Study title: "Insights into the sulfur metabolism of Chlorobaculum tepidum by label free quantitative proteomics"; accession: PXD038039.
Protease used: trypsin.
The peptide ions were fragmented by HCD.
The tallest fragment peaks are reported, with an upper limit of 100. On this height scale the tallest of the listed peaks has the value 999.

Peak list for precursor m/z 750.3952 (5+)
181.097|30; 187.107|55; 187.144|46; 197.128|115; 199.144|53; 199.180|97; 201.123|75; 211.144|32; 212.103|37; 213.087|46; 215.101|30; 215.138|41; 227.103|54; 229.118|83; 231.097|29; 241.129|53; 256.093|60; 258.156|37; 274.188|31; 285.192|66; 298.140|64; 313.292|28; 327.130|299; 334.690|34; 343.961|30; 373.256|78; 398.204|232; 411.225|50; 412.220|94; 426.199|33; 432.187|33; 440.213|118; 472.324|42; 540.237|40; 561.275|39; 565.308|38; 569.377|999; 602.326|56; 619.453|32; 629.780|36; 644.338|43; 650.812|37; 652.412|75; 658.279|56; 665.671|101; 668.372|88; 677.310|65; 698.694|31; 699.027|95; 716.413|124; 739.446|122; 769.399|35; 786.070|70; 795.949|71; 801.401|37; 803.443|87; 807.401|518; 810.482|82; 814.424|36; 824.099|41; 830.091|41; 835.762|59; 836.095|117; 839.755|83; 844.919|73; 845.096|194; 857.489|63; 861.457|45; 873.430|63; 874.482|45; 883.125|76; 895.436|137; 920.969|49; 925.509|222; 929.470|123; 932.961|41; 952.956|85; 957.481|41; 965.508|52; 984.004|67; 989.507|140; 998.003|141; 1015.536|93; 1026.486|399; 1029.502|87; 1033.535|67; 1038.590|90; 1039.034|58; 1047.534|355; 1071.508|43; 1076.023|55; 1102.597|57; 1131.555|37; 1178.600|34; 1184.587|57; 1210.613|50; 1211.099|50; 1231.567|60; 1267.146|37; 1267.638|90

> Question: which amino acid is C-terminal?
Arginine (R)

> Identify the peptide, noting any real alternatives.
- TRPELAM[Oxidation]VDSDKGITNLHVPNDIIIDASM[Oxidation]PVVVR 99%

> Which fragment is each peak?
{"internal-VD-CO": 187.107, "internal-IT-CO": 187.144, "internal-VP": 197.128, "internal-VV": 199.144, "internal-DI-CO": 201.123, "internal-PN": 212.103, "internal-VD": 215.101, "internal-IT": 215.138, "internal-PE": 227.103, "internal-DI": 229.118, "b2-NH3": 241.129, "b2": 258.156, "y2": 274.188, "y5^2+": 285.192, "internal-PND": 327.130, "b6^2+": 334.690, "y3": 373.256, "internal-PELA": 411.225, "internal-VPND": 426.199, "internal-PNDI": 440.213, "y4": 472.324, "y5": 569.377, "y6-CH4SO": 652.412, "b18^3+": 665.671, "b6": 668.372, "b19^3+": 698.694, "y6": 716.413, "y7-CH4SO": 739.446, "y7": 803.443, "b22^3+": 807.401, "y8-CH4SO": 810.482, "b23^3+": 845.096, "y8": 874.482, "b17-NH3^2+": 920.969, "y9-CH4SO": 925.509, "b17^2+": 929.470, "b9-CH4SO": 965.508, "y9": 989.507, "b18^2+": 998.003, "b9": 1029.502, "y10-CH4SO": 1038.590, "b19^2+": 1047.534, "y10": 1102.597, "b11": 1231.567, "b23^2+": 1267.146, "b23^2+ iso1": 1267.638}

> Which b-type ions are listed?
b2, b6, b9, b11, b17, b18, b19, b22 and b23.

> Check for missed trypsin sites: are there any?
1 left uncut: after K12.